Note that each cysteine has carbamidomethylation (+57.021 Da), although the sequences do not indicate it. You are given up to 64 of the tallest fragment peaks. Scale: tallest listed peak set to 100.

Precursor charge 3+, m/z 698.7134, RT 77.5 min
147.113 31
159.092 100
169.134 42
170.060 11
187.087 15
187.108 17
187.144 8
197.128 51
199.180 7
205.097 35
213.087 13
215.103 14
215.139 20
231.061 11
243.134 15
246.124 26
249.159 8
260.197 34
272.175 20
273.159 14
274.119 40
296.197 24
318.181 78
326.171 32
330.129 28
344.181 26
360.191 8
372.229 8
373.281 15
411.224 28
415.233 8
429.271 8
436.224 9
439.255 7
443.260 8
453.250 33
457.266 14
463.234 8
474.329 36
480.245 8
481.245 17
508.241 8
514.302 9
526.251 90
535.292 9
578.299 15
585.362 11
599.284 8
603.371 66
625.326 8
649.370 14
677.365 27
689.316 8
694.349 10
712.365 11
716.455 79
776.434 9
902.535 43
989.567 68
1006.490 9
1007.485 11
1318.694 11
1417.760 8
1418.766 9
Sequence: FGLYPVVDDVSWIETLLK (almost certain)
Theoretical neutral mass: 2093.1085 Da | Precursor mass error: +4.7 ppm | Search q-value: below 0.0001 | Residues the ladder does not order: F1-G2
Matched peaks:
147.113 31 y1
159.092 100 Imm-W
169.134 42 internal PV-CO
170.060 11 ?
187.087 15 b2-H2O
187.108 17 internal VS
187.144 8 y3²⁺
197.128 51 internal PV
199.180 7 ?
205.097 35 b2
213.087 13 ?
215.103 14 internal VD
215.139 20 internal TL
231.061 11 internal DD
243.134 15 internal IE
246.124 26 internal SW-CO
249.159 8 ?
260.197 34 y2
272.175 20 ?
273.159 14 ?
274.119 40 internal SW
296.197 24 internal PVV
318.181 78 b3
326.171 32 internal IET-H2O
330.129 28 internal VDD
344.181 26 internal IET
360.191 8 internal YPV
372.229 8 ?
373.281 15 y3
411.224 28 internal PVVD
415.233 8 ?
429.271 8 ?
436.224 9 ?
439.255 7 ?
443.260 8 y7-NH3²⁺
453.250 33 a4
457.266 14 internal IETL
463.234 8 b4-H2O
474.329 36 y4
480.245 8 ?
481.245 17 b4
508.241 8 ?
514.302 9 ?
526.251 90 internal PVVDD
535.292 9 ?
578.299 15 b5
585.362 11 y5-H2O
599.284 8 ?
603.371 66 y5
625.326 8 ?
649.370 14 a6
677.365 27 b6
689.316 8 ?
694.349 10 ?
712.365 11 ?
716.455 79 y6
776.434 9 b7
902.535 43 y7
989.567 68 y8
1006.490 9 b9
1007.485 11 b9 M+1
1318.694 11 y11
1417.760 8 y12
1418.766 9 y12 M+1

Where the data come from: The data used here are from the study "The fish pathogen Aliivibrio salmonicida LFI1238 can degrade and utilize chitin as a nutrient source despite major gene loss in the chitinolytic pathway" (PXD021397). This one is from Aliivibrio salmonicida LFI1238. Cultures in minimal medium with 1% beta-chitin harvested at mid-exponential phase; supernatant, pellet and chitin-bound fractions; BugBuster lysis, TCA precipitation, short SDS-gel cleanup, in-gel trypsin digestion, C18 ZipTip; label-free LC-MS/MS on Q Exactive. Conditions of this sample: strain: LFI1238; medium: minimal medium with 1% beta-chitin as sole carbon source; time: mid-exponential phase. Enzymatic digestion was performed using trypsin. Run on Q Exactive, fragmented with HCD.